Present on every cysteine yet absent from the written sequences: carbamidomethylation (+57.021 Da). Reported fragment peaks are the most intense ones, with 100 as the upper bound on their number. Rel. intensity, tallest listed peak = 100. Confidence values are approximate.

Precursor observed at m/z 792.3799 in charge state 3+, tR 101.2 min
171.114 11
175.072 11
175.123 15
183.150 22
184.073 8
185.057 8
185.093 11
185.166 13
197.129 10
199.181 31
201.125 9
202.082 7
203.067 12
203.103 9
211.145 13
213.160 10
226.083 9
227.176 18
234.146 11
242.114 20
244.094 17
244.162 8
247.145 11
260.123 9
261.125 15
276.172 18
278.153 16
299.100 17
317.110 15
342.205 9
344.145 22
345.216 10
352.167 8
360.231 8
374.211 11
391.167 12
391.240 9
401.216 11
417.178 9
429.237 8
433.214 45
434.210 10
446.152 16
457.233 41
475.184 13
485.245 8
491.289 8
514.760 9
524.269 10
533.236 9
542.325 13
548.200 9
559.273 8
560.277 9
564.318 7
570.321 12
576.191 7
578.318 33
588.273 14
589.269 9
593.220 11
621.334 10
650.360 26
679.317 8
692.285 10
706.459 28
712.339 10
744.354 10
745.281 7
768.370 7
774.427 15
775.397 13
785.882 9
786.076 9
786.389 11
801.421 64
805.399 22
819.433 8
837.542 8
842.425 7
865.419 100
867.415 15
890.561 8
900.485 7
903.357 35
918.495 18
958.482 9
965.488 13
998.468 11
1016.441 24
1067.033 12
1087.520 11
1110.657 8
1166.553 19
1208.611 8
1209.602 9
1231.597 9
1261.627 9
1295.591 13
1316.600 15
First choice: NSN(+0.98)EFVIFKEDSVPM(+15.99)TEIMK
Confidence in the match: 80%
Other contenders: N(+0.98)SNEFVIFKEDSVPM(+15.99)TEIMK, 20%
The doubt is over which residue is modified.
Neutral mass: 2374.118 Da
Interpreted peaks (first sequence):
184.07  b2-H2O
185.06  b2-NH3
202.08  b2
261.13  y2-NH3
278.15  y2
299.10  b3-H2O
317.11  b3
360.23  internal FVI
374.21  y3-NH3
391.24  y3
401.22  y7-CH4SO^2+
433.21  y7^2+
446.15  b4
475.18  internal PM(+15.99)TE
576.19  b5-NH3
588.27  internal PM(+15.99)TEI
593.22  b5
621.33  y5
692.29  b6
712.34  y12^2+
768.37  y6
785.88  y13^2+
786.39  y13^2+ 13C
801.42  y7-CH4SO
842.43  y14^2+
865.42  y7
900.49  y8-CH4SO
965.49  y16^2+
1087.52  y18^2+
1166.55  y10
1209.60  b10
1231.60  y11-CH4SO
1295.59  y11

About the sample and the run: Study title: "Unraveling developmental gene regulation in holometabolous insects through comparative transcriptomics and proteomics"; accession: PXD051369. Sample source (organism): Bombyx mori. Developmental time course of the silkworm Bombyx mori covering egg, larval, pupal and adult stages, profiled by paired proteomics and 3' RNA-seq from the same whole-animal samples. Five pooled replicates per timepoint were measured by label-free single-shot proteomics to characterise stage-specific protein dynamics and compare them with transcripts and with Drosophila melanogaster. Conditions of this sample: material: whole animal; time: pupa, day 3 post-pupation; stage: pupa. Proteins were subjected to digestion with trypsin. Peptides were fragmented with HCD and the spectra were recorded on Orbitrap Exploris 480.